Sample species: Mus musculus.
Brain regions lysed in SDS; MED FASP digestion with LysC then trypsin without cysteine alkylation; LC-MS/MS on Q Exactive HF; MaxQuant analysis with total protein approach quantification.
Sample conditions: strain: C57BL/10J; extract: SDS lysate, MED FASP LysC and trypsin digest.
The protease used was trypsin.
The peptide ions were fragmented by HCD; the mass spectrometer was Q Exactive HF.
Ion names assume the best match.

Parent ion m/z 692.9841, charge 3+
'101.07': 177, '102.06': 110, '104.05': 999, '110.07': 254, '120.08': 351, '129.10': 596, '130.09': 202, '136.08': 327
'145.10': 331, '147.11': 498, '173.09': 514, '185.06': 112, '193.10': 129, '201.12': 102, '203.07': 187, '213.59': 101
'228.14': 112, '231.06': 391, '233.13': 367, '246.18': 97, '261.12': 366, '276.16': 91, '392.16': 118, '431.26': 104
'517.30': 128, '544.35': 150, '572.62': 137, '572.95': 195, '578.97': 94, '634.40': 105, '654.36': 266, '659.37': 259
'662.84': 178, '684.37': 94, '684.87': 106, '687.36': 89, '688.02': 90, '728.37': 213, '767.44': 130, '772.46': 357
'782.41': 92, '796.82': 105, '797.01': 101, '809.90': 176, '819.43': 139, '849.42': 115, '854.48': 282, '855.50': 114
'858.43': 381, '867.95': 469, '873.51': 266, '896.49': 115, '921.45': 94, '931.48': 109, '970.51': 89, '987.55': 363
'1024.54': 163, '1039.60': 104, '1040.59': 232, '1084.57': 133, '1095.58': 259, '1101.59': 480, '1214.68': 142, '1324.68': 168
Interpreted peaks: 147.11 [y1+ +K], 276.16 [y2+ +E], 517.30 [y4+ +LQ], 654.36 [y5+ +H], 767.44 [y6+ +I], 896.49 [y7+ +E], 1024.54 [y8+ +Q], 1095.58 [y9+ +A], 1324.68 [y11+ +TQ], 662.84 [y11++], 728.37 [y12++ +M], 809.90 [y13++ +Y], 858.43 [y14++ +P], 572.62 [y14+++], 231.06 [b2+ +DD], 129.10 [y1-H2O+], 130.09 [y1-NH3+], 849.42 [y14-H2O++], 203.07 [a2+], 392.16 [internal MPY], 101.07 [immonium Q], 102.06 [immonium E], 104.05 [immonium M], 110.07 [immonium H], 136.08 [immonium Y], 572.95 [y14+++ M+1]
Peptide: DDMPYMTQAQEIHLQEK
Match probability: 99%
Close rivals: none found
Modified residues: none | Calculated mass: 2075.9292 Da | Mass error: +0.6 ppm | Bonds covered: 13 of 16 | From protein: Transient receptor potential cation channel subfamily M member 3 (Trpm3, J9SQF3) | Order not shown by the fragments: T7-Q8, L14-Q15
Looks chimeric with: TALNNTLDLANVK (2+), giving 173.09 [b2+], 246.18 [y2+], 431.26 [y4+], 544.35 [y5+], 659.37 [y6+], 772.46 [y7+], 873.51 [y8+], 987.55 [y9+], 1101.59 [y10+], 1214.68 [y11+]